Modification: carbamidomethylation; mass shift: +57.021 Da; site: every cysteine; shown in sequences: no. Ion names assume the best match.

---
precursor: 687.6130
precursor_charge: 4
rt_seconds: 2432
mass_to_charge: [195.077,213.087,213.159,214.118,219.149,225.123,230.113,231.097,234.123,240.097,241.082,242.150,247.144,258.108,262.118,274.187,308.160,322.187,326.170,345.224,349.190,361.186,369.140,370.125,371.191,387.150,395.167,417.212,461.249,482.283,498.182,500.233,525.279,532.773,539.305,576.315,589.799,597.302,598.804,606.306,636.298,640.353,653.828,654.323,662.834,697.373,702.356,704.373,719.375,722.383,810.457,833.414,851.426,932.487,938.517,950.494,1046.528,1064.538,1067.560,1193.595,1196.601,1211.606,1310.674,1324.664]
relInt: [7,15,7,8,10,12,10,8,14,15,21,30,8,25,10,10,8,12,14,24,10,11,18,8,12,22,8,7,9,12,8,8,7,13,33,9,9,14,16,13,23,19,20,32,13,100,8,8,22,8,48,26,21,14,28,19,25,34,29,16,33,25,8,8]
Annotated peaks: 213.087 = b2-H2O; 213.159 = internal VL; 214.118 = internal VN; 219.149 = internal FV-CO; 230.113 = internal QE-CO; 231.097 = b2; 234.123 = internal NF-CO; 240.097 = internal QE-H2O; 242.150 = internal LQ; 247.144 = internal FV; 258.108 = internal QE; 262.118 = internal NF; 274.187 = y2; 326.170 = b3-H2O; 345.224 = y3; 349.190 = y7(2+); 361.186 = internal VNF; 369.140 = internal QEE-H2O; 371.191 = internal LQE; 387.150 = internal QEE; 395.167 = internal HQE; 417.212 = b7-H2O(2+); 461.249 = y9-NH3(2+); 482.283 = y4; 500.233 = internal LQEE; 525.279 = y10-H2O(2+); 532.773 = b9(2+); 539.305 = y5; 576.315 = b5-H2O; 589.799 = y11-H2O(2+); 597.302 = b10-H2O(2+); 598.804 = y11(2+); 606.306 = b10(2+); 640.353 = y6; 653.828 = y12-H2O(2+); 654.323 = y12-NH3(2+); 662.834 = y12(2+); 697.373 = y7; 704.373 = b6-H2O; 719.375 = y13(2+); 722.383 = b6; 810.457 = y8; 833.414 = b7-H2O; 851.426 = b7; 932.487 = b8-H2O; 938.517 = y9; 950.494 = b8; 1046.528 = b9-H2O; 1064.538 = b9; 1067.560 = y10; 1193.595 = b10-H2O; 1196.601 = y11; 1211.606 = b10; 1310.674 = b11; 1324.664 = y12
Putative peptide: ETILHQEVNFVLQEEQLGTGHAVR
Probability: 0.99
Mods: none; Theoretical neutral mass: 2746.4038 Da; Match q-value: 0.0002; From protein: Bifunctional protein GlmU (glmU_2, C7G8C7); Organism: Roseburia intestinalis; Measured neutral mass: 2746.423 Da; Residues the ladder does not order: E1-T2, I3-Q6, V23-R24

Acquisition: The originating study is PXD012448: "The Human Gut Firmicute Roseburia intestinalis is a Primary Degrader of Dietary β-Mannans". The sample material stems from Roseburia intestinalis L1-82. Sample conditions: strain: L1-82; genome: PRJNA30005; medium: YCFA with 0.5% acetylated galactoglucomannan; time: mid-exponential phase. Proteolysis: trypsin. MS2 spectra: HCD, acquired on Q Exactive.